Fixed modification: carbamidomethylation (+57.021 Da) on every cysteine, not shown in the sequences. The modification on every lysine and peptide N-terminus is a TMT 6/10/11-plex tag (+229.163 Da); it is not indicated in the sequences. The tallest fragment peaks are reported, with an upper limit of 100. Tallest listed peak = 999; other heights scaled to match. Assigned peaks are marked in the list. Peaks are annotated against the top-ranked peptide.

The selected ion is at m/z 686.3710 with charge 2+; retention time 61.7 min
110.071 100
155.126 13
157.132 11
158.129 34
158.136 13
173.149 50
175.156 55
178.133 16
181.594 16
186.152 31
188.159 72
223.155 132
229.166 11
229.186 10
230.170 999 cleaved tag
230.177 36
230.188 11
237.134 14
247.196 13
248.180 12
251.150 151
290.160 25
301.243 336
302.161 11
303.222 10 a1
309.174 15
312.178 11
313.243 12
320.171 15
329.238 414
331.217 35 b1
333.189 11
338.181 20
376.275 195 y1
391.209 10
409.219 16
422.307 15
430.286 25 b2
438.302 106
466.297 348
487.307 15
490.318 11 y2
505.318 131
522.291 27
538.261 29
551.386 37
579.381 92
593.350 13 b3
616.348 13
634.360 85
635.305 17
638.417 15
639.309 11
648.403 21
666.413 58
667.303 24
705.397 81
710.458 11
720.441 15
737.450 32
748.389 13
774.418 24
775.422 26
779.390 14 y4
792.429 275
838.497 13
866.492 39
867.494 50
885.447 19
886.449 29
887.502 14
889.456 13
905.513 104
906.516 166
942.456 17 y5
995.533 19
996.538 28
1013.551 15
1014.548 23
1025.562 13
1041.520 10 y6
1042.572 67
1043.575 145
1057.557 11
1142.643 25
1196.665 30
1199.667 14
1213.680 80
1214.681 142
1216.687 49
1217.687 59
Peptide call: TVYCENK
Probability correct: 90%
Elemental formula: C54[13C]8H100N12[15N]2O18S
Mass error: +0.3 ppm
Matched intensity: 23%
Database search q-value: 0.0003
Measured neutral mass: 1370.727 Da
Another precursor seems to contribute: VHLSAEEK/2 at m/z 685.91, with b2 = 466.297 | y2 = 505.318 | b3 = 579.381 | y3 = 634.360 | b4 = 666.413 | y4 = 705.397 | b5 = 737.450 | y5 = 792.429 | b6 = 866.492 | y6 = 905.513 | b7 = 995.533 | y7 = 1042.572

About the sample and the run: The material is from Sus scrofa domesticus. Cleavage enzyme: trypsin. The peptide ions were fragmented by HCD; the mass spectrometer was Orbitrap Fusion Lumos.